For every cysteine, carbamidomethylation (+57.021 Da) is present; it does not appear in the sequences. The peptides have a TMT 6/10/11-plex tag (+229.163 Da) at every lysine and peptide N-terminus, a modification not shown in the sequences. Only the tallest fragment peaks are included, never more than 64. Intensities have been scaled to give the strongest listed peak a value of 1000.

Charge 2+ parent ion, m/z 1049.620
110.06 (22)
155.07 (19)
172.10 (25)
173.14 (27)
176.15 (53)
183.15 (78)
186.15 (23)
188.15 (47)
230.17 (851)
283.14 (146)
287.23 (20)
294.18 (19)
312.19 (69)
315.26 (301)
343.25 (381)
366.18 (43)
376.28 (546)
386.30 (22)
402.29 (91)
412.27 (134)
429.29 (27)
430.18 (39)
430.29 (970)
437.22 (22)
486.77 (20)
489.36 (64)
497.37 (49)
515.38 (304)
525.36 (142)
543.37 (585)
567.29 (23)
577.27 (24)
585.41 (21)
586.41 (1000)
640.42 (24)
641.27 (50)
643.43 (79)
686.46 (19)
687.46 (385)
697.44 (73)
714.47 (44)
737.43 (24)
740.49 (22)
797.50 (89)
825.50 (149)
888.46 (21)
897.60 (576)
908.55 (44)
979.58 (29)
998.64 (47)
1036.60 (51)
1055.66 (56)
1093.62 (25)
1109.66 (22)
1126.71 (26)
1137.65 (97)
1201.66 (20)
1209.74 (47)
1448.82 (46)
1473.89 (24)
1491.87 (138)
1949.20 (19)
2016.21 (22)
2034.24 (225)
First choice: ISLPGQM(+15.99)AGTPITPLK
Confidence in the match: confident
Intensity explained: 84% | Cleavages seen: 14 of 15 | Protein: Golgi reassembly-stacking protein 2 (GORASP2, Q9H8Y8) | Position in protein: 213-228 | Species: Homo sapiens | Observed mass: 2097.225 Da
Ion assignments:
376.28,y1+
489.36,y2+
586.41,y3+
687.46,y4+
897.60,y6+
998.64,y7+
1055.66,y8+
1126.71,y9+
343.25,b1+
430.29,b2+
543.37,b3+
640.42,b4+
697.44,b5+
825.50,b6+
1209.74,y10-CH4SO+
1491.87,y13-CH4SO+
412.27,b2-H2O+
525.36,b3-H2O+
979.58,b8-CH4SO+
1036.60,b9-CH4SO+
1137.65,b10-CH4SO+
315.26,a1+
402.29,a2+
515.38,a3+
283.14,internal PGQ
294.18,internal TPI-H2O
312.19,internal TPI
230.17,cleaved tag

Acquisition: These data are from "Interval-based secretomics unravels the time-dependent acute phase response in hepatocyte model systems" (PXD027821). Species sampled: Homo sapiens. Recorded for this sample: material: secretome (cell culture supernatant). Protein digestion was performed with trypsin. Data acquired on Q Exactive.